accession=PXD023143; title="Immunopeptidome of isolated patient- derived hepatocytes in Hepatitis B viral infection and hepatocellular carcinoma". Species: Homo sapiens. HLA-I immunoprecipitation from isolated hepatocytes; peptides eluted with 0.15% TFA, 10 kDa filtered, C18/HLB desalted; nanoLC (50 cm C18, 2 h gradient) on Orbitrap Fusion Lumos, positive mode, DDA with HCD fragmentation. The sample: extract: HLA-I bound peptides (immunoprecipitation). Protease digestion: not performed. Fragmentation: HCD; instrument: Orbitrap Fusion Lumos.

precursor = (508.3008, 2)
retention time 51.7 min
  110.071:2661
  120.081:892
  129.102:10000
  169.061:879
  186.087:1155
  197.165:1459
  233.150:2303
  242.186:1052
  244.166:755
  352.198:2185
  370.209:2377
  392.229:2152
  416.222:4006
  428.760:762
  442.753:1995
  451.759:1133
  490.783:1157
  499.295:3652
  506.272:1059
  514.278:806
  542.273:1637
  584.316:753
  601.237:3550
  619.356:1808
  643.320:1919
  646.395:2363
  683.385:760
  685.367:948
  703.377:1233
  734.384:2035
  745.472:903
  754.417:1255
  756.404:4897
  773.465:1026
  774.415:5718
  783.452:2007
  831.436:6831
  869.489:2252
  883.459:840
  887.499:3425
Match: KLAGYLHTL (0.99)
Mods: none; Molecular formula: C48H78N12O12; Share of listed intensity explained: 47%; Backbone bonds with an ion: 6 of 8; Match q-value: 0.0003
What each peak is: {"y2+": 233.150, "y3+": 370.209, "y6+": 703.377, "y7+": 774.415, "y8+": 887.499, "b2+": 242.186, "b6+": 646.395, "b7+": 783.452, "b7++": 392.229, "b8++": 442.753, "y3-H2O+": 352.198, "y6-H2O+": 685.367, "y7-H2O+": 756.404, "y8-H2O+": 869.489, "precursor-H2O++": 499.295, "imm H": 110.071}